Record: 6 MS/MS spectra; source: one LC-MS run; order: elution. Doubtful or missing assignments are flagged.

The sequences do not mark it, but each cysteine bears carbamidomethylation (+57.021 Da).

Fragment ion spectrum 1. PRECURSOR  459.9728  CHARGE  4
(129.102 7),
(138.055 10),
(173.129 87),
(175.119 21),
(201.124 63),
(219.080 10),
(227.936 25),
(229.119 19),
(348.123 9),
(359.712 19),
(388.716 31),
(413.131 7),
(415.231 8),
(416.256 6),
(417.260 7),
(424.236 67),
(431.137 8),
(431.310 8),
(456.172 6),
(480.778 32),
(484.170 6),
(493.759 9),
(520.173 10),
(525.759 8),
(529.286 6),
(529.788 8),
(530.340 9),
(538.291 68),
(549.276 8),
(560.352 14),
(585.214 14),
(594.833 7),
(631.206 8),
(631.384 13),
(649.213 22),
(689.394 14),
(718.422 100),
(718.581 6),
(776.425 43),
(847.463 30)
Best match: AM(ox)EN(deam)GEIDLASEEKKR
Confidence in the match: good, 95%
Other possibilities: none found
Calculated mass: 1835.8571 Da | Intensity explained: 60% | Measured neutral mass: 1835.862 Da
Annotation: 175.119 y1, 201.124 int(ID-CO), 219.080 b2, 229.119 int(ID), 348.123 b3, 388.716 y6++, 415.231 y7-H2O++, 424.236 y7++, 431.310 y3, 456.172 b5-CH4SO, 480.778 y8++, 520.173 b5, 529.286 y9-H2O++, 538.291 y9++, 560.352 y4, 585.214 b6-CH4SO, 594.833 y10++, 631.206 b6-H2O, 649.213 b6, 689.394 y5, 776.425 y6, 847.463 y7

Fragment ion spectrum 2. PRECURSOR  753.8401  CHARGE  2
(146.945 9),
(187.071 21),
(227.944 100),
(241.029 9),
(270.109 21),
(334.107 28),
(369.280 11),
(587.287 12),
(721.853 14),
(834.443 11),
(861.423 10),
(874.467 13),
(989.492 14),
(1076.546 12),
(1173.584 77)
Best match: DAM(ox)PSDAN(deam)LNSINK
Confidence in the match: speculative, 30%
Other possibilities: DAM(ox)PSDANLNSIN(deam)K (speculative, 25%); DAM(ox)PSDANLN(deam)SINK (speculative, 25%)
Localization is not certain.
Measured neutral mass: 1505.666 Da
Annotation, assuming the first: 187.071 b2, 270.109 b3-CH4SO, 334.107 b3, 587.287 y11++, 874.467 y8, 989.492 y9, 1173.584 y11

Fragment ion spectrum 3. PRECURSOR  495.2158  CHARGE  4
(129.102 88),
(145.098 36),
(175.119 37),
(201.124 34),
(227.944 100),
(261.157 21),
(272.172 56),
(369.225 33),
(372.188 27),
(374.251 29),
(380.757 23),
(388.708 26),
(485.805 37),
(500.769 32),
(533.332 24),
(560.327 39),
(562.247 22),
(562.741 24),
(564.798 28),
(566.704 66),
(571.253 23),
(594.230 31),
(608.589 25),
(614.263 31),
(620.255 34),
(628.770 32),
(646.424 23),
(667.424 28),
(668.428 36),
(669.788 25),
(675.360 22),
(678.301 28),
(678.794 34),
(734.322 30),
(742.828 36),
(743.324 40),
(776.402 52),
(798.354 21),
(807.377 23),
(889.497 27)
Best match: MSM(ox)KEVDEQMLNVQNK + a calcium ion in place of two protons (+37.947 Da) (site open)
Confidence in the match: speculative, 25%
Other possibilities: M(ox)SMKEVDEQMLNVQNK plus a calcium ion in place of two protons (+37.947 Da), site not determined (speculative, 15%)
Localization is not certain.
Measured neutral mass: 1976.834 Da
Annotation, assuming the first: 129.102 y1-H2O, 261.157 y2, 372.188 y3-NH3, 562.247 y9-H2O++, 562.741 y9-NH3++, 566.704 b9++, 571.253 y9++, 620.255 y10-NH3++, 628.770 y10++, 669.788 y11-NH3++, 678.301 y11++, 734.322 y12-NH3++, 742.828 y12++, 743.324 y12++ 13C, 798.354 y13-NH3++

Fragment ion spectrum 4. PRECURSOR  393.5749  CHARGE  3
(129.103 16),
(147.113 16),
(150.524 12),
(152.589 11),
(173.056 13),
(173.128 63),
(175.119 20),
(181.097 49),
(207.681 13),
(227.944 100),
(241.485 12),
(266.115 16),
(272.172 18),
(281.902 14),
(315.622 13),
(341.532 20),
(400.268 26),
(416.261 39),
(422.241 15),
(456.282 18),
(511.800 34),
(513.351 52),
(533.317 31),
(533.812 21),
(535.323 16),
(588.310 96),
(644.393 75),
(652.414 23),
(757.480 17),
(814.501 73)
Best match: LAT(-h2o)PGLMIRPK
Confidence in the match: good, 85%
Other possibilities: none found
Calculated mass: 1177.7005 Da | Intensity explained: 38% | Measured neutral mass: 1177.703 Da
Annotation: 129.103 y1-H2O, 147.113 y1, 400.268 y3, 422.241 b5, 456.282 y8++, 513.351 y4, 533.317 y10++, 535.323 b6, 644.393 y5, 757.480 y6, 814.501 y7

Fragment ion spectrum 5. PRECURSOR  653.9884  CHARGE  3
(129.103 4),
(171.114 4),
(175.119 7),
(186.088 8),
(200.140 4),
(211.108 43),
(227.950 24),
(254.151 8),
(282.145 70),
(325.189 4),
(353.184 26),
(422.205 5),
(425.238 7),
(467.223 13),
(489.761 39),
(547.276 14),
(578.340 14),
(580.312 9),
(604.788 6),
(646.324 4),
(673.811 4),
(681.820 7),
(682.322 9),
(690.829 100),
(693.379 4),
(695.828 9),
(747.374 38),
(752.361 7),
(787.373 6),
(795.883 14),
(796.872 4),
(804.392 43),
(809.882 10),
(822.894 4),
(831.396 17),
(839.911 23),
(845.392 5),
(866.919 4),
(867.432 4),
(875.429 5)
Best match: IN(-nh3)AANIATDDERDKFAGR
Confidence in the match: fair, 75%
Other possibilities: none found
Measured neutral mass: 1958.943 Da
Annotation: 175.119 y1, 186.088 int(AN), 211.108 b2, 254.151 a3, 282.145 b3, 325.189 a4, 353.184 b4, 425.238 y7++, 467.223 b5, 489.761 y8++, 547.276 y9++, 578.340 y5, 580.312 b6, 604.788 y10++, 681.820 y12-H2O++, 682.322 y12-NH3++, 690.829 y12++, 693.379 y6, 747.374 y13++, 795.883 y14-NH3++, 804.392 y14++, 831.396 y15-NH3++, 839.911 y15++, 866.919 y16-NH3++, 867.432 b9, 875.429 y16++

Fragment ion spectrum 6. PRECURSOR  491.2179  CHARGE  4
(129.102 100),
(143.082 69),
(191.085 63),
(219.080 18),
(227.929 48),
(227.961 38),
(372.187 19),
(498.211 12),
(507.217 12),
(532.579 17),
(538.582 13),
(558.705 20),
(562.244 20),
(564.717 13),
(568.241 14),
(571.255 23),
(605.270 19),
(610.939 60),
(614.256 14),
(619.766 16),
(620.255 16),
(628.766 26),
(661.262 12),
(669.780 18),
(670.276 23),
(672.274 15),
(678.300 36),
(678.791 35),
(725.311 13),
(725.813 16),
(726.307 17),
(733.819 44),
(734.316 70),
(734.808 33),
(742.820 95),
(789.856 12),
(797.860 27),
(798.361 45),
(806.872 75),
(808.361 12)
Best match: MSMKEVDEQMLNVQNK, carrying a calcium ion in place of two protons (+37.947 Da) at an undetermined site
Confidence in the match: good, 90%
Other possibilities: none found
Measured neutral mass: 1960.842 Da
Annotation: 129.102 y1-H2O, 191.085 a2, 219.080 b2, 372.187 y3-NH3, 558.705 b9++, 562.244 y9-H2O++, 571.255 y9++, 610.939 y15+++, 619.766 y10-H2O++, 620.255 y10-NH3++, 628.766 y10++, 669.780 y11-NH3++, 670.276 y11-NH3++ 13C, 678.300 y11++, 733.819 y12-H2O++, 734.316 y12-NH3++, 742.820 y12++, 797.860 y13-H2O++, 798.361 y13-NH3++, 806.872 y13++

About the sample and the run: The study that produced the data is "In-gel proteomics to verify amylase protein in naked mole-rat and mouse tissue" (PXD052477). Species listed for the study: Mus musculus and Heterocephalus glaber. The sample: extract: in-gel tryptic digest. Peptides were produced with trypsin as the protease. Recorded with HCD fragmentation (instrument: Orbitrap Exploris 480).